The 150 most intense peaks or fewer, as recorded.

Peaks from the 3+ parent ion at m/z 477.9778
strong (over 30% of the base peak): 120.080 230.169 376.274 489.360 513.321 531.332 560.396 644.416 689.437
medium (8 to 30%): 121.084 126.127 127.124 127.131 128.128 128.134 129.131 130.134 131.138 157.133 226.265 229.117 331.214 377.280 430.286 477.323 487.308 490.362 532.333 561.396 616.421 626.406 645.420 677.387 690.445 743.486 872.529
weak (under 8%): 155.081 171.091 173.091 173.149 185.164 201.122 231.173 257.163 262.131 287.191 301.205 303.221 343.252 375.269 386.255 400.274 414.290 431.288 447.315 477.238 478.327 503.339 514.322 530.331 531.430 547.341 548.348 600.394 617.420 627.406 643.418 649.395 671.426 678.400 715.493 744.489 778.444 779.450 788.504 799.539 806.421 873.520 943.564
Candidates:
1) (tmt)-TVTLVEAIK(tmt) (secure, 99%)
Elemental formula: C60[13C]8H120N12[15N]2O18; Calculated monoisotopic mass: 1430.9114 Da; Intensity explained: 79%; Backbone bonds with an ion: 8 of 8; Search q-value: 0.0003; Protein: Helicase MOV-10 (MOV10, Q9HCE1); Location: 531-539; Protein's organism: Homo sapiens
Explained peaks: 376.27 y1 | 644.42 b4 | 531.33 b3 | 489.36 y2 | 560.40 y3 | 689.44 y4 | 513.32 b3-H2O | 230.17 intact tag | 128.13 reporter ion | 126.13 reporter ion | 130.13 reporter ion | 430.29 b2 | 743.49 b5 | 127.12 reporter ion | 129.13 reporter ion | 645.42 b4+i | 131.14 reporter ion | 127.13 reporter ion | 128.13 reporter ion | 872.53 b6 | 532.33 b3+i | 626.41 b4-H2O | 377.28 y1+i | 616.42 a4 | 331.21 b1 | 561.40 y3+i | 490.36 y2+i | 229.12 internal-VE | 690.45 y4+i | 744.49 b5+i | 671.43 y4-H2O | 201.12 internal-VT | 514.32 b3-H2O+i | 627.41 b4-H2O+i | 503.34 a3 | 431.29 b2+i | 617.42 a4+i | 715.49 a5 | 303.22 a1 | 788.50 y5 | 943.56 b7 | 231.17 intact tag+i

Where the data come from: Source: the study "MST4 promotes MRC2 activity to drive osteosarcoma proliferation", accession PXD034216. organism=Homo sapiens. Enzymatic digestion was performed using trypsin. MS2 spectra: HCD, acquired on Orbitrap Fusion.